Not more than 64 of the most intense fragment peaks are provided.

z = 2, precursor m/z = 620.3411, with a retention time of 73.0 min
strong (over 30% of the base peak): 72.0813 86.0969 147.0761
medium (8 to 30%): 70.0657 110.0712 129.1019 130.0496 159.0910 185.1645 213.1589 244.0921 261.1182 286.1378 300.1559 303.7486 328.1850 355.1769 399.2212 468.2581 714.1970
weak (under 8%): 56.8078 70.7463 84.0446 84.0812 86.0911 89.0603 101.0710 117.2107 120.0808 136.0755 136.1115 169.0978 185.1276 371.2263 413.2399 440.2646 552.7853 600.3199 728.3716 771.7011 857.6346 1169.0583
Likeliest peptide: LVDALPAWLNQ (high, 99%)
Formula: C58H90N14O16 | Precursor error: +1.4 ppm | Share of listed intensity explained: 74% | Protein match: dITP/XTP pyrophosphatase (FTRO_0013420, A0A3F3GXC1) | Organism: Fructobacillus tropaeoli | Neutral mass: 1238.668 Da
Labelled peaks: y1 (147.08), y2 (261.12), y6 (728.37), b2 (213.16), b3 (328.19), b4 (399.22), y1-NH3 (130.05), y2-NH3 (244.09), a2 (185.16), a4 (371.23), int PA (169.10), int AL (185.13), int VDA (286.14), int DAL (300.16), int PAW (355.18), int LPAW (468.26), imm. P (70.07), imm. V (72.08), imm. Q-NH3 (84.04), imm. L/I (86.10), imm. Q (101.07), imm. W (159.09)

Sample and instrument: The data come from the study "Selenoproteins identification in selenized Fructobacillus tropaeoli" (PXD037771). Source organism: Fructobacillus tropaeoli. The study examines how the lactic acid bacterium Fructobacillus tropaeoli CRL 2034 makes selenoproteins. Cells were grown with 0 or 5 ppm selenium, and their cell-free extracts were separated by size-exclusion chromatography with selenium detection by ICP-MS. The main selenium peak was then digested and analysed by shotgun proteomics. Sample conditions: strain: CRL 2034; material: cell-free extract; medium: MRSf; time: 24 h growth; extract: size-exclusion chromatography selenium peak fraction, trypsin digest. Enzyme used for proteolysis: trypsin. Fragment spectra were generated by HCD and measured on Q Exactive HF.